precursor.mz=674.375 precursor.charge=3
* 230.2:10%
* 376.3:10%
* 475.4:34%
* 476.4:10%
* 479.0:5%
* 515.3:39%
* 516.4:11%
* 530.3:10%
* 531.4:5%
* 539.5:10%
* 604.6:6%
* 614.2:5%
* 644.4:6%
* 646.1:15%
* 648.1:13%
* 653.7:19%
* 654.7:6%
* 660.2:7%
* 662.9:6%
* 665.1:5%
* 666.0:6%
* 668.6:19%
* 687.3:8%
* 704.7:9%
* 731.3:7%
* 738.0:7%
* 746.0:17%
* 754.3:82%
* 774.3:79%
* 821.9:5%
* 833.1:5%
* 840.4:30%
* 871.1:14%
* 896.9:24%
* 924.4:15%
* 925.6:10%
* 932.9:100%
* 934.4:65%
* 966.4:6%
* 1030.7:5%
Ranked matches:
  [+229.1629]-LGDVISIQPC[+57.0215]PDVK[+229.1629] with a sodium ion in place of a proton (+21.982 Da) (unlocalised) (confidence 0.90)
Organism: Homo sapiens
Ion assignments: {"376.3": "y1", "475.4": "y2", "476.4": "y2 isotope", "515.3": "b3", "516.4": "b3 isotope", "604.6": "y8++", "614.2": "b4", "648.1": "y9++ or b10-H2O++", "668.6": "parent-H2O+++", "704.7": "y10++", "754.3": "y11++", "774.3": "b12++", "840.4": "y13++", "966.4": "y6"}

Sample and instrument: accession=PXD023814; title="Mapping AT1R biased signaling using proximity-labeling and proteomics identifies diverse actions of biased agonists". Organism: Homo sapiens. Sample conditions: material: cells (streptavidin-enriched proximity-labeled proteins); genotype: doxycycline-inducible AT1R-APEX overexpression; extract: biotin-streptavidin enrichment; method: TMT multiplexed labeling, Orbitrap. The protease here was trypsin. Fragmentation = CID. Fragment tolerance: 0.5 m/z.